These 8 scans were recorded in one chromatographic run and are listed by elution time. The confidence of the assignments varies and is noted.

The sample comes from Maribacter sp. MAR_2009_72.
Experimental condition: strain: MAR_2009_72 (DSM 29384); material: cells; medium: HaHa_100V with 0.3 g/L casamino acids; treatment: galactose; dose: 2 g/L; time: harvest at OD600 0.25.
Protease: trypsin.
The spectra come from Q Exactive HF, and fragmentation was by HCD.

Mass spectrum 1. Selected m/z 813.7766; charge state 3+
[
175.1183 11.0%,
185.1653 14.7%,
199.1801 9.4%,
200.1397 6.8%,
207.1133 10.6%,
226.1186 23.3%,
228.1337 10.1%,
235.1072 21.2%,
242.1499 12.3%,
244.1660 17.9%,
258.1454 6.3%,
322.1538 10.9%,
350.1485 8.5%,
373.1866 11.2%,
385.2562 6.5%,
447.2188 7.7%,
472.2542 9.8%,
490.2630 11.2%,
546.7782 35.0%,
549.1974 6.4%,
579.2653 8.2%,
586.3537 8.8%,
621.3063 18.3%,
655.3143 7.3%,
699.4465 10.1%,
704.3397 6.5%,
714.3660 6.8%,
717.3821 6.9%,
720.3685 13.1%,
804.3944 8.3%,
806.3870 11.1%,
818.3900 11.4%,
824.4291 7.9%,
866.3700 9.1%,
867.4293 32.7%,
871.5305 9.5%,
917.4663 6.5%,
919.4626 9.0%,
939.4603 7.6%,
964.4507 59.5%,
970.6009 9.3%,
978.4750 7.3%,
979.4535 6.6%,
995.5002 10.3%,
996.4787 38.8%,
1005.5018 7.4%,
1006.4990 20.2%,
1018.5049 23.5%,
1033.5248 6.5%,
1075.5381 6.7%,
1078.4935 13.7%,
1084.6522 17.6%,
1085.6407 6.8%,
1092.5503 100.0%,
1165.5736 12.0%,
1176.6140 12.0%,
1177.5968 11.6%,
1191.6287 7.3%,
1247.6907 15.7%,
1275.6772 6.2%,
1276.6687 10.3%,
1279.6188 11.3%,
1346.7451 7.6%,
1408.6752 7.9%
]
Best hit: TKITAAITAVGGYVPQFVMTNQK as its M+1 isotope
Posterior probability: 0.99
Close rivals: none
Modified residues: none; Bonds covered: 12 of 22; Order taken from the database: T1-A6, T8-A9, T20-K23
Peak identities: 228.1337 -> int. AVG, 258.1454 -> y2-NH3, 373.1866 -> int. PQF, 472.2542 -> y4-H2O, 490.2630 -> y4, 546.7782 -> y9^2+, 586.3537 -> b6, 621.3063 -> y5, 699.4465 -> b7, 720.3685 -> y6, 867.4293 -> y7, 871.5305 -> b9, 970.6009 -> b10, 978.4750 -> y8-NH3, 995.5002 -> y8, 1075.5381 -> y9-NH3, 1084.6522 -> b12, 1092.5503 -> y9, 1191.6287 -> y10, 1247.6907 -> b13, 1346.7451 -> b14

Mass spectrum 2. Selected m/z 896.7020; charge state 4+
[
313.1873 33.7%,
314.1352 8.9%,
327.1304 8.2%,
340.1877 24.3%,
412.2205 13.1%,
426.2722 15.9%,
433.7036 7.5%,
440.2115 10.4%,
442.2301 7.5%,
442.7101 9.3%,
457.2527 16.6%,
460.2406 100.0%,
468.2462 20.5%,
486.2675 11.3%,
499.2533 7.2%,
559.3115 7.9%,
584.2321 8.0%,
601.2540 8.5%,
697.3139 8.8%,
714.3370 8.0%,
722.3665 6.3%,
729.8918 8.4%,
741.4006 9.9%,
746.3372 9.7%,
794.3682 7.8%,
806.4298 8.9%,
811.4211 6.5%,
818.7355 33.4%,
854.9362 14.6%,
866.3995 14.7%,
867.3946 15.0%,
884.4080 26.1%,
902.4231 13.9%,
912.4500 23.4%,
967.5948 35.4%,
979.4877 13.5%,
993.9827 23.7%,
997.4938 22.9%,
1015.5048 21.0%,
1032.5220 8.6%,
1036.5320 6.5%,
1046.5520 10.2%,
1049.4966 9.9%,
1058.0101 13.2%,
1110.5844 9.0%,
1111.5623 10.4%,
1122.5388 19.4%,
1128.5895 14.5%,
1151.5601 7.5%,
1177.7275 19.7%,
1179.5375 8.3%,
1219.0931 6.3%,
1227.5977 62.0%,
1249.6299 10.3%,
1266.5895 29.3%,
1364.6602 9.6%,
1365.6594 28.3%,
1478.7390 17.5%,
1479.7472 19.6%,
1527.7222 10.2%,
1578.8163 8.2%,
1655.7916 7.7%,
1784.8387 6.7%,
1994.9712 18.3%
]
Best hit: LSGGNDGLSTIIPLEQYDSYANARPNIYVPESK as its M+2 isotope
Posterior probability: 0.99
Close rivals: none
Modified residues: none; Bonds covered: 16 of 32; Order taken from the database: L1-G7, S9-T10, P13-L14, A21-R24, P25-I27, P30-K33
Peak identities: 314.1352 -> int. PES, 340.1877 -> int. PLE, 442.2301 -> y4-H2O, 460.2406 -> y4, 468.2462 -> int. PLEQ, 559.3115 -> y5, 584.2321 -> b7-NH3, 601.2540 -> b7, 697.3139 -> b8-NH3, 714.3370 -> b8, 722.3665 -> y6, 729.8918 -> y13^2+, 746.3372 -> int. PLEQYD, 811.4211 -> y14^2+, 818.7355 -> y21^3+, 854.9362 -> y15^2+, 884.4080 -> b10-H2O, 902.4231 -> b10, 912.4500 -> y16^2+, 993.9827 -> y17^2+, 997.4938 -> b11-H2O, 1015.5048 -> b11, 1046.5520 -> y9, 1049.4966 -> y18-NH3^2+, 1058.0101 -> y18^2+, 1110.5844 -> b12-H2O, 1111.5623 -> b12-NH3, 1122.5388 -> y19^2+, 1128.5895 -> b12, 1219.0931 -> y21-NH3^2+, 1227.5977 -> y21^2+, 1365.6594 -> b26-NH3^2+

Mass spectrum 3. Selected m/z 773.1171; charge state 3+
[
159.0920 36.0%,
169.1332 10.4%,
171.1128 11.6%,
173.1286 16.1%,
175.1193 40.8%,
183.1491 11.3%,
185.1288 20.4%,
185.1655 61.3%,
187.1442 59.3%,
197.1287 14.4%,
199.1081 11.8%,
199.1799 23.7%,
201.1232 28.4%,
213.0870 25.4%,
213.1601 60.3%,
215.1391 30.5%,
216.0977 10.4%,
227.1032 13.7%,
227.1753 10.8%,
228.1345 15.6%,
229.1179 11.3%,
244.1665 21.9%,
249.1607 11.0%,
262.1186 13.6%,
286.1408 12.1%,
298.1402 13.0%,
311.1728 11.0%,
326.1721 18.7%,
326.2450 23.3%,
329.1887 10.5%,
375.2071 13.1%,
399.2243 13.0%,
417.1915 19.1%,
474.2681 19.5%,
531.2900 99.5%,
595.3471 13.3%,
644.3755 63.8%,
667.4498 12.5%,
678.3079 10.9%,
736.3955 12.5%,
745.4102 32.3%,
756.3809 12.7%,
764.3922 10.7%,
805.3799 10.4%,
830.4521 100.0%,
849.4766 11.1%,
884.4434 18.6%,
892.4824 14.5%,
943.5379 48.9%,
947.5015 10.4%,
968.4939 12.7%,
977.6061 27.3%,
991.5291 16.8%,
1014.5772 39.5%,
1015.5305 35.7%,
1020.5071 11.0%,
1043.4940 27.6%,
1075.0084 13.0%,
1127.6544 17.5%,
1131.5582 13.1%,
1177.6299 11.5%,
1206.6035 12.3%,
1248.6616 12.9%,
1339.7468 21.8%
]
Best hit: IVLVKNPVNPDLALWLGGIER as its M+1 isotope
Posterior probability: 0.98
Close rivals: none
Modified residues: none; Bonds covered: 12 of 20; Order taken from the database: I1-V2, V4-N6, P7-N9, P10-D11, G18-E20
Peak identities: 159.0920 -> imm(W), 169.1332 -> int. PV-CO, 171.1128 -> int. LG, 175.1193 -> y1, 185.1288 -> int. LA, 185.1655 -> a2, 197.1287 -> int. PV, 201.1232 -> int. DL-CO, 213.0870 -> int. PD, 213.1601 -> b2, 228.1345 -> int. LGG, 229.1179 -> int. DL, 311.1728 -> int. NPV, 326.1721 -> int. PDL, 326.2450 -> b3, 474.2681 -> y4, 531.2900 -> y5, 595.3471 -> b11^2+, 644.3755 -> y6, 667.4498 -> b6, 830.4521 -> y7, 943.5379 -> y8, 977.6061 -> b9, 1014.5772 -> y9, 1127.6544 -> y10, 1339.7468 -> y12

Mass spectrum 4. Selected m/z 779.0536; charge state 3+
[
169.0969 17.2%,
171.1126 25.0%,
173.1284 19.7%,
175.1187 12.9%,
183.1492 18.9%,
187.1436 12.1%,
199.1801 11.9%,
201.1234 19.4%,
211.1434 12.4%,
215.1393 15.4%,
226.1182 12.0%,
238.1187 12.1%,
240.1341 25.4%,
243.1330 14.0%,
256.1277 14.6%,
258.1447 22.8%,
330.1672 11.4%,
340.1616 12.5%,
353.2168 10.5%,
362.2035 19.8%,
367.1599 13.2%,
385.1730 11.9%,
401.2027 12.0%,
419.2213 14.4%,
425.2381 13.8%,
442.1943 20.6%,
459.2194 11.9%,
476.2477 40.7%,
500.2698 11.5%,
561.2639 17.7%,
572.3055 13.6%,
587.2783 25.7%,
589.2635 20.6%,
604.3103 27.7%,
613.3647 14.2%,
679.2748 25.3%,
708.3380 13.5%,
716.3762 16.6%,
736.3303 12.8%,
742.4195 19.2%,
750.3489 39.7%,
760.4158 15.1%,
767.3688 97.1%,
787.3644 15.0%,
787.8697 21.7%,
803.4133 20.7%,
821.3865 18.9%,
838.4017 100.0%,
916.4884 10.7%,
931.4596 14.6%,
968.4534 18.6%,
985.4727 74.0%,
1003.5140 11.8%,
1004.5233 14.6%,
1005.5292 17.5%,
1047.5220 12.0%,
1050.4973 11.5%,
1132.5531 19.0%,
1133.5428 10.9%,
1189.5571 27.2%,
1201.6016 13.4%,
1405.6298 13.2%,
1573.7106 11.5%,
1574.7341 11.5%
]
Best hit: VASIELFPASEGFFAYQNSQK as its M+2 isotope
Posterior probability: 0.99
Close rivals: none
Modified residues: none; Bonds covered: 14 of 20; Order taken from the database: V1-A2, I4-E5, P8-A9, S10-E11, S19-K21
Peak identities: 169.0969 -> int. PA, 171.1126 -> b2, 173.1284 -> int. SI-CO, 201.1234 -> int. SI, 215.1393 -> int. IE-CO, 238.1187 -> int. PAS-H2O, 240.1341 -> b3-H2O, 243.1330 -> int. IE, 256.1277 -> int. PAS, 258.1447 -> b3, 330.1672 -> int. SIE, 353.2168 -> b4-H2O, 362.2035 -> y3, 385.1730 -> int. PASE, 401.2027 -> int. ASIE, 442.1943 -> int. PASEG, 459.2194 -> y4-NH3, 476.2477 -> y4, 500.2698 -> b5, 587.2783 -> y5-NH3, 589.2635 -> int. PASEGF, 604.3103 -> y5, 613.3647 -> b6, 742.4195 -> b7-H2O, 750.3489 -> y6-NH3, 760.4158 -> b7, 767.3688 -> y6, 787.3644 -> y14^2+, 787.8697 -> y14^2+ M+1, 821.3865 -> y7-NH3, 838.4017 -> y7, 968.4534 -> y8-NH3, 985.4727 -> y8, 1132.5531 -> y9, 1189.5571 -> y10, 1201.6016 -> b12, 1405.6298 -> y12, 1573.7106 -> y14

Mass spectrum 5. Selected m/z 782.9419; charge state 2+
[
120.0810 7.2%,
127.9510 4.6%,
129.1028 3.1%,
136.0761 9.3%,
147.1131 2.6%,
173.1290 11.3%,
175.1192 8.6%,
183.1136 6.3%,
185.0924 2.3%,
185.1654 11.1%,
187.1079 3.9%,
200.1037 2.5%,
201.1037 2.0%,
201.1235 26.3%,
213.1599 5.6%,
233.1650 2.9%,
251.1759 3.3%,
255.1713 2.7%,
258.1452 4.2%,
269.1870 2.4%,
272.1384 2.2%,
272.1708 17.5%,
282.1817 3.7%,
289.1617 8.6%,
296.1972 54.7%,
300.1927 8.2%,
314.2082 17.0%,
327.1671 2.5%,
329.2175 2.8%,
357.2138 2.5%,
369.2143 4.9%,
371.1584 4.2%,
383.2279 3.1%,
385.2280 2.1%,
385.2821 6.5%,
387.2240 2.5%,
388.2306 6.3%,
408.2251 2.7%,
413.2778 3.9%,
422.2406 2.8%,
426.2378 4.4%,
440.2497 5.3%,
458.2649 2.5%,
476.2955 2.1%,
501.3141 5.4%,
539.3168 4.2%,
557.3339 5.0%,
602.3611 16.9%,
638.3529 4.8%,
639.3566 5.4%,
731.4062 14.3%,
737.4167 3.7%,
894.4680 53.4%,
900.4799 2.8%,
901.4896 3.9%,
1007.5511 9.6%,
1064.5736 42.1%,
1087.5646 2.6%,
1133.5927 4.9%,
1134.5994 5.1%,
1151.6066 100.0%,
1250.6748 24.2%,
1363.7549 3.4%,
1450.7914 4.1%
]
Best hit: ISLVSGIYETLVNR as its M+1 isotope
Posterior probability: 0.99
Close rivals: none
Modified residues: none; Bonds covered: 13 of 13; Order taken from the database: none
Peak identities: 136.0761 -> imm(Y), 173.1290 -> a2, 175.1192 -> y1, 183.1136 -> b2-H2O, 185.1654 -> int. LV-CO, 187.1079 -> int. VS, 201.1235 -> b2, 213.1599 -> int. LV, 258.1452 -> int. SGI, 272.1384 -> y2-NH3, 282.1817 -> int. SLV-H2O, 289.1617 -> y2, 296.1972 -> b3-H2O, 300.1927 -> int. SLV, 314.2082 -> b3, 357.2138 -> int. LVSG, 385.2821 -> a4, 387.2240 -> int. SLVS, 388.2306 -> y3, 413.2778 -> b4, 501.3141 -> y4, 539.3168 -> b6-H2O, 557.3339 -> b6, 602.3611 -> y5, 731.4062 -> y6, 894.4680 -> y7, 1007.5511 -> y8, 1064.5736 -> y9, 1133.5927 -> y10-H2O, 1134.5994 -> y10-H2O M+1, 1151.6066 -> y10, 1250.6748 -> y11, 1363.7549 -> y12, 1450.7914 -> y13

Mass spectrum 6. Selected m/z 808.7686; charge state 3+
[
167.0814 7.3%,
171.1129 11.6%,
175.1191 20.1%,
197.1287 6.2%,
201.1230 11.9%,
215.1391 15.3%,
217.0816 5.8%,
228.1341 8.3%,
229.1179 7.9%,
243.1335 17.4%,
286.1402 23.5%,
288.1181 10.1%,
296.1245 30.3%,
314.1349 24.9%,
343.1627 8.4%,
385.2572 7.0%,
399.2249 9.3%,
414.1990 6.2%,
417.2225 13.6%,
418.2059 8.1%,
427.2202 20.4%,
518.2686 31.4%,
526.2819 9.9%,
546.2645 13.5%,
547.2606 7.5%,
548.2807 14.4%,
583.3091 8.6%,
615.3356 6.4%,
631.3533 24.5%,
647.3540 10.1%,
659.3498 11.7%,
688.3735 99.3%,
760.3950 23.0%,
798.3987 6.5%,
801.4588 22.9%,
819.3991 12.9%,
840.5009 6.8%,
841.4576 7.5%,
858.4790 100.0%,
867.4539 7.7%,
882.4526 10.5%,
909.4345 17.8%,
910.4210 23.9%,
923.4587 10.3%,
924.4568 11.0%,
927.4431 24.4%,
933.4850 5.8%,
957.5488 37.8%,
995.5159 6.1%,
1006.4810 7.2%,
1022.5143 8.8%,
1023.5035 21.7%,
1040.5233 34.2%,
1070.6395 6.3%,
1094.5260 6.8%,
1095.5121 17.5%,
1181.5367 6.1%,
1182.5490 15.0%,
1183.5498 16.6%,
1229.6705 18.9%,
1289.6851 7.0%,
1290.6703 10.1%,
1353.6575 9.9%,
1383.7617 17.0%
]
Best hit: ELLDNENVLPSEIVGIGITNQR as its M+1 isotope
Posterior probability: 0.99
Close rivals: none
Modified residues: none; Bonds covered: 12 of 21; Order taken from the database: E1-L2, L3-V8, P10-E12, N20-Q21
Peak identities: 171.1129 -> int. GI, 175.1191 -> y1, 201.1230 -> int. LD-CO, 215.1391 -> a2, 217.0816 -> int. SE, 228.1341 -> int. GIG, 229.1179 -> int. LD, 243.1335 -> b2, 296.1245 -> int. PSE-H2O, 314.1349 -> int. PSE, 343.1627 -> int. LDN, 399.2249 -> int. EIVG, 417.2225 -> y3, 427.2202 -> int. LPSE, 518.2686 -> y4, 583.3091 -> int. PSEIVG, 631.3533 -> y5, 688.3735 -> y6, 801.4588 -> y7, 841.4576 -> y8-NH3, 858.4790 -> y8, 909.4345 -> b8-H2O, 910.4210 -> b8-NH3, 927.4431 -> b8, 957.5488 -> y9, 1022.5143 -> b9-H2O, 1023.5035 -> b9-NH3, 1040.5233 -> b9, 1070.6395 -> y10, 1353.6575 -> b12, 1383.7617 -> y13

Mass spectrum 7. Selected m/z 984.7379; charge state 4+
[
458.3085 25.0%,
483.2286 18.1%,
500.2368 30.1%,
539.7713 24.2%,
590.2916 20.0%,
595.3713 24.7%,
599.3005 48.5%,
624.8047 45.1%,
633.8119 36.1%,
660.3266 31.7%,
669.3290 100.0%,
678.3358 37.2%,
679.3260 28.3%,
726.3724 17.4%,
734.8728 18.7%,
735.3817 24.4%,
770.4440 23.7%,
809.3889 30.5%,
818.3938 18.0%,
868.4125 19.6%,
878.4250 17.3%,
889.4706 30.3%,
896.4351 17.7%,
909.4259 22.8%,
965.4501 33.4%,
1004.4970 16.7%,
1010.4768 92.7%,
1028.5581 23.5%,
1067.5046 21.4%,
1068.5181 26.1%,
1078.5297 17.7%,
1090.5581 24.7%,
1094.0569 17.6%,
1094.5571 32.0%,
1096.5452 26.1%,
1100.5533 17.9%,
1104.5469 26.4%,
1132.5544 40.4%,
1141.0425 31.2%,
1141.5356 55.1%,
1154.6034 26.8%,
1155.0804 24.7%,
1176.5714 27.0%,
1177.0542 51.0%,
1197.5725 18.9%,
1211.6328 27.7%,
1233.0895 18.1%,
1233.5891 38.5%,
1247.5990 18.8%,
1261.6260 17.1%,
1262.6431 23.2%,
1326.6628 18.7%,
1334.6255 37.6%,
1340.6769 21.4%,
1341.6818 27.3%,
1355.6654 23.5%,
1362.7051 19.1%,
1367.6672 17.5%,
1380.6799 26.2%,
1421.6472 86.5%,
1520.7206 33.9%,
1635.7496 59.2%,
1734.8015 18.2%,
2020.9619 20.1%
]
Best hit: SAHPM[Oxidation]GVLSSLTSALIAFNPSTVDVSSDQDMYHAIVR as its M+3 isotope
Posterior probability: 0.70
Close rivals: SAHPM[Oxidation]GVLSSLTSALIAFN[Deamidated]PSTVDVSSDQDMYHAIVR as its M+2 isotope [0.30]
Either deamidation, or the instrument picked a heavier isotope.
Peak identities, assuming the first: 458.3085 -> y4, 483.2286 -> b10-H2O^2+, 500.2368 -> int. PSTVD, 539.7713 -> b11-H2O^2+, 590.2916 -> b12-H2O^2+, 595.3713 -> y5, 599.3005 -> b12^2+, 633.8119 -> b13-H2O^2+, 669.3290 -> b14-H2O^2+, 678.3358 -> b14^2+, 734.8728 -> b15^2+, 809.3889 -> b8, 878.4250 -> b9-H2O, 889.4706 -> y7, 896.4351 -> b9, 909.4259 -> y16-H2O^2+, 965.4501 -> b10-H2O, 1004.4970 -> y8, 1010.4768 -> y18^2+, 1067.5046 -> y19^2+, 1078.5297 -> b11-H2O, 1096.5452 -> b11, 1132.5544 -> y9, 1141.0425 -> y20^2+, 1141.5356 -> y20^2+ M+1, 1176.5714 -> y21^2+, 1197.5725 -> b12, 1233.0895 -> y22^2+, 1233.5891 -> y22^2+ M+1, 1247.5990 -> y10, 1334.6255 -> y11, 1355.6654 -> b14, 1421.6472 -> y12, 1520.7206 -> y13, 1635.7496 -> y14, 1734.8015 -> y15

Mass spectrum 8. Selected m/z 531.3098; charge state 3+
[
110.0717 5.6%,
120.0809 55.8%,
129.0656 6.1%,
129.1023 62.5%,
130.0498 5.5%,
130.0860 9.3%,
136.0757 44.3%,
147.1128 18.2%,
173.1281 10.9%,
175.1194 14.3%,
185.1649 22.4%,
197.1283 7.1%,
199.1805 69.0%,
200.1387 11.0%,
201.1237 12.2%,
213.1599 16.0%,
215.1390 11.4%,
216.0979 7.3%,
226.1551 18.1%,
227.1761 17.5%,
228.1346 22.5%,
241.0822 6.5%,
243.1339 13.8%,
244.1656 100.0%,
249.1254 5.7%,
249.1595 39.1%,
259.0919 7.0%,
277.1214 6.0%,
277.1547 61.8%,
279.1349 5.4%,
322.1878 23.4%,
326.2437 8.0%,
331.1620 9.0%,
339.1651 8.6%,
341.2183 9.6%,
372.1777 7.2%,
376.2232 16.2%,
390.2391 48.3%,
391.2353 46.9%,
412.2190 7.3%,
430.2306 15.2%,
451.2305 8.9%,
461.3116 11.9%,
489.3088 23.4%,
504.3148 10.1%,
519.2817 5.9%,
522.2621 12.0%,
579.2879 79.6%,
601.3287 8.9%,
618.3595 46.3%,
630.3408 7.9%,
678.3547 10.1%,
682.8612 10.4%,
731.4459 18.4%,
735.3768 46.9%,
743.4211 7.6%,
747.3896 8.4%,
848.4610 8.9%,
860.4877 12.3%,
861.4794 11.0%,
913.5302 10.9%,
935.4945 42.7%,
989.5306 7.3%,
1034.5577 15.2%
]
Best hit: IYLVLEELNLFPK as its M+1 isotope
Posterior probability: 0.99
Close rivals: none
Modified residues: none; Bonds covered: 11 of 12; Order taken from the database: I1-Y2
Peak identities: 120.0809 -> imm(F), 129.1023 -> y1-H2O, 130.0860 -> y1-NH3, 136.0757 -> imm(Y), 147.1128 -> y1, 185.1649 -> int. LV-CO, 200.1387 -> int. LN-CO, 213.1599 -> int. LV, 215.1390 -> int. LE-CO, 226.1551 -> y2-H2O, 228.1346 -> int. LN, 241.0822 -> int. EE-H2O, 243.1339 -> int. LE, 244.1656 -> y2, 249.1595 -> a2, 259.0919 -> int. EE, 277.1547 -> b2, 326.2437 -> int. LVL, 341.2183 -> int. LNL, 372.1777 -> int. LEE, 376.2232 -> int. YLV, 390.2391 -> b3, 391.2353 -> y3, 461.3116 -> a4, 489.3088 -> b4, 504.3148 -> y4, 601.3287 -> y5-NH3, 618.3595 -> y5, 731.4459 -> b6, 860.4877 -> b7, 989.5306 -> y8